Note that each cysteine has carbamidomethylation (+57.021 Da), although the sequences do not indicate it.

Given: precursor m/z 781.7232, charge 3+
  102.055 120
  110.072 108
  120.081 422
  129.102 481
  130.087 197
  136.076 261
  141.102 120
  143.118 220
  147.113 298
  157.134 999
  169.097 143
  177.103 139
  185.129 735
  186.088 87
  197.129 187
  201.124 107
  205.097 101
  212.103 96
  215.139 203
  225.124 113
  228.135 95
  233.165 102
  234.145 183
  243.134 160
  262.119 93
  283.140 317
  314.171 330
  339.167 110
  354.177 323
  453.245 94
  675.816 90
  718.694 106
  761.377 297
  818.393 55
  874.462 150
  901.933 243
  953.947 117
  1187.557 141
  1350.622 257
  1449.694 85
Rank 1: AIELNPANAVYFCNRAAAYSK
Estimated confidence: fairly high
Modified residues: only the fixed ones; Elemental formula: C104H159N29O31S; Mass error: +0.0 ppm; Intensity explained: 78%; Cleavages seen: 8 of 20; Organism: Mus musculus
Interpreted peaks: 147.113 = y1 +K; 234.145 = y2 +S; 1187.557 = y10; 1350.622 = y11 +Y; 675.816 = y11++; 1449.694 = y12 +V; 901.933 = y16++; 185.129 = b2 +AI; 314.171 = b3 +E; 129.102 = y1-H2O; 130.087 = y1-NH3; 157.134 = a2; 141.102 = internal-PA-CO; 169.097 = internal-PA; 186.088 = internal-AN; 212.103 = internal-NP; 215.139 = internal-IE-CO; 225.124 = internal-IE-H2O; 228.135 = internal-LN; 243.134 = internal-IE; 283.140 = internal-NPA; 354.177 = internal-PANA; 453.245 = internal-PANAV; 102.055 = immonium E; 120.081 = immonium F; 136.076 = immonium Y

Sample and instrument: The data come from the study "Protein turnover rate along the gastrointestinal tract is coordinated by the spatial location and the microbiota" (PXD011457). Origin (species): Mus musculus. Recorded for this sample: fraction: SAX fraction pH 3. Cleaved with trypsin. Dissociation method: HCD.